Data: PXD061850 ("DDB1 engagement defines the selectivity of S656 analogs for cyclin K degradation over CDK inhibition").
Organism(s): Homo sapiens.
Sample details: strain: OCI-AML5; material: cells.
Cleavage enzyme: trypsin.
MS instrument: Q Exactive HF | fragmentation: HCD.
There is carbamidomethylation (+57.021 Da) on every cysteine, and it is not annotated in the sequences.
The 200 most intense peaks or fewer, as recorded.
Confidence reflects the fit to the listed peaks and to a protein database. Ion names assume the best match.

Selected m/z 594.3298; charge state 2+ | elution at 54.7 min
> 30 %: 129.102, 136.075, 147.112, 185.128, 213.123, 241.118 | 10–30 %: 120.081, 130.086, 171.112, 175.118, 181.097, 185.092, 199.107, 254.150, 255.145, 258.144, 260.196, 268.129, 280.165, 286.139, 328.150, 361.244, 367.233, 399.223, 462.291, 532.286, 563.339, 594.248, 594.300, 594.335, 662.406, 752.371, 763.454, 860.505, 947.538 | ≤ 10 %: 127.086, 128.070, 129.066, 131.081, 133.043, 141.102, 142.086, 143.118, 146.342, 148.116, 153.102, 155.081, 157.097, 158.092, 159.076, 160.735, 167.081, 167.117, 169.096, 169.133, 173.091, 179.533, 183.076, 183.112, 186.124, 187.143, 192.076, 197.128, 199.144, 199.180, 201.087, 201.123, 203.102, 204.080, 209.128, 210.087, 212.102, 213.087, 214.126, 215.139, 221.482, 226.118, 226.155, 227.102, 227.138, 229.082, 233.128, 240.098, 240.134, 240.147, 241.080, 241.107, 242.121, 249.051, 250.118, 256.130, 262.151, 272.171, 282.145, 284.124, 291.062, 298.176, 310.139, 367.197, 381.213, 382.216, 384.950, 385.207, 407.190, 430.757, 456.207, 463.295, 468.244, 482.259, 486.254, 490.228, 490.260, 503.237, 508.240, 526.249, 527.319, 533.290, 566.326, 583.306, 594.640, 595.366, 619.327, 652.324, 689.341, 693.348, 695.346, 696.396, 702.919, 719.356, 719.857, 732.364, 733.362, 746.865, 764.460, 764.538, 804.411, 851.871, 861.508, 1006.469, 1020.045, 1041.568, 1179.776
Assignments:
* 147.112 = y(1)
* 260.196 = y(2)
* 361.244 = y(3)
* 462.291 = y(4)
* 563.339 = y(5)
* 662.406 = y(6)
* 763.454 = y(7)
* 860.505 = y(8)
* 430.757 = y(8)²⁺
* 947.538 = y(9)
* 241.118 = b(2)
* 328.150 = b(3)
* 526.249 = b(5)
* 129.102 = y(1)-H2O
* 130.086 = y(1)-NH3
* 310.139 = b(3)-H2O
* 407.190 = b(4)-H2O
* 508.240 = b(5)-H2O
* 213.123 = a(2)
* 268.129 = int. SPT-H2O
* 280.165 = int. PTV-H2O
* 286.139 = int. SPT
* 298.176 = int. PTV
* 385.207 = int. SPTV
* 399.223 = int. PTVT
* 148.116 = y(1) iso1
* 214.126 = a(2) iso1
* 242.121 = b(2) iso1
* 463.295 = y(4) iso1
* 764.460 = y(7) iso1
* 861.508 = y(8) iso1
Ranking:
1. (+26)-VDSPTVTTTLK [85%]
Calculated monoisotopic mass: 1186.6445 Da
Mass error: +0.4 ppm
Bond coverage: 9 of 10
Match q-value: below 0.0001
Protein match: Kinesin light chain 1 (KLC1, Q07866)
Taxon: Homo sapiens